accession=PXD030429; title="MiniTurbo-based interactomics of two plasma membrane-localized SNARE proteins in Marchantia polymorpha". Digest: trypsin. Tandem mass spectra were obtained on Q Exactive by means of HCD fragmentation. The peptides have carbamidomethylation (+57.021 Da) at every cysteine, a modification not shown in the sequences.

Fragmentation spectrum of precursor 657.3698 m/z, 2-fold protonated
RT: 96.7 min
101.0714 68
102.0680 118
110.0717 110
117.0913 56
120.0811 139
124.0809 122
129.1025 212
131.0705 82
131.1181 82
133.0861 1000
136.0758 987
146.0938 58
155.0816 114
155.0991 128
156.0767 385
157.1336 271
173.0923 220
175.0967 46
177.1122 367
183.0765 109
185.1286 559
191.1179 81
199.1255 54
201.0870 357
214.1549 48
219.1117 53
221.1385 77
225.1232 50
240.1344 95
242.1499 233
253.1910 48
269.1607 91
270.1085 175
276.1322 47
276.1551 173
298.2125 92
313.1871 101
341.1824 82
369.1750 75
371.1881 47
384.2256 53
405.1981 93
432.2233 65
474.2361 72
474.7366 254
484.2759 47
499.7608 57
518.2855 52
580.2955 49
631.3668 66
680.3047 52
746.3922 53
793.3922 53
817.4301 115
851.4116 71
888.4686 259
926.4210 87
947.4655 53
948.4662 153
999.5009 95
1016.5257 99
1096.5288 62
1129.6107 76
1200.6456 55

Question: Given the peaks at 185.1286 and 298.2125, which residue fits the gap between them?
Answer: The difference is 113.0839, which corresponds to leucine or isoleucine (L/I), residue mass 113.0841.

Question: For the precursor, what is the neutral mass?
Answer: By the relation M = (m/z − 1.00728) × 2, M is 1312.725 Da.

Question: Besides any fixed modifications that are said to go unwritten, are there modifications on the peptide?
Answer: No, nothing to report.

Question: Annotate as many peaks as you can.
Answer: Q immonium 101.0714; a2 157.1336; b2 185.1286; y2 276.1551; b3 298.2125; int(ALQ) 313.1871; int(ALQA) 384.2256; y3 405.1981; y9-H2O(2+) 499.7608; y4 518.2855; y5 631.3668; y6 746.3922; y7 817.4301; y8 888.4686; y9-NH3 999.5009; y9 1016.5257; y10 1129.6107; y11 1200.6456

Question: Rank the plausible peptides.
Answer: IALQAADLLEKE
Conf.: 0.99
Not ruled out: none close

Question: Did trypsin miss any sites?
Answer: 1 found, after K11.

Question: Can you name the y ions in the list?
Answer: y2, y3, y4, y5, y6, y7, y8, y9, y10 and y11.

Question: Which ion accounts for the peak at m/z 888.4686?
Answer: Peak at m/z 888.4686, assigned y8: the last 8 residues (AADLLEKE), charge 1+.